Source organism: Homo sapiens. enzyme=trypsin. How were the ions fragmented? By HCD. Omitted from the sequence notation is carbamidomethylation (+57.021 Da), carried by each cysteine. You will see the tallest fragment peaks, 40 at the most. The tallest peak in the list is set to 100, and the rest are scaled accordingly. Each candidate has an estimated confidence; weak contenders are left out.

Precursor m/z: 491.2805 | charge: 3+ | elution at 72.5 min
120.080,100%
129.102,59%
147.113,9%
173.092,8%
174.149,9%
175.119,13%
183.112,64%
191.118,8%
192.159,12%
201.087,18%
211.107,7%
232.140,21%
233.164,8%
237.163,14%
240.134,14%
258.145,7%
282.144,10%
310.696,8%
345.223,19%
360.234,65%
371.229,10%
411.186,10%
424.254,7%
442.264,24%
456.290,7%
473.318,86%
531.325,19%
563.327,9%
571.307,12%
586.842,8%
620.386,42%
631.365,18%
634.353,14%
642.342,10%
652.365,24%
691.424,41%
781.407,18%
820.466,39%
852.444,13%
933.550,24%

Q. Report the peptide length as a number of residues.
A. Its length is 13 residues.

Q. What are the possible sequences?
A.
* (-17.03)-QVAEKLEAFLGRK	very high, 99%

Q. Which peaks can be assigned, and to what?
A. 147.113 y1 | 360.234 y3 | 473.318 y4 | 237.163 y4 2+ | 620.386 y5 | 310.696 y5 2+ | 691.424 y6 | 820.466 y7 | 933.550 y8 | 531.325 y9 2+ | 631.365 y11 2+ | 211.107 b2 | 282.144 b3 | 411.186 b4 | 652.365 b6 | 781.407 b7 | 852.444 b8 | 129.102 y1-H2O | 456.290 y4-NH3 | 586.842 y10-H2O 2+ | 634.353 b6-H2O | 183.112 a2 | 173.092 int. AE-CO | 201.087 int. AE | 240.134 int. EK-H2O | 258.145 int. EK | 371.229 int. EKL | 442.264 int. AEKL | 120.080 imm F

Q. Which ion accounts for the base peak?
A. Identity of m/z 120.080: imm F - the immonium ion of phenylalanine.

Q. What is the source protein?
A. Sentrin-specific protease 8 (SENP8, Q96LD8), residues 131 to 143.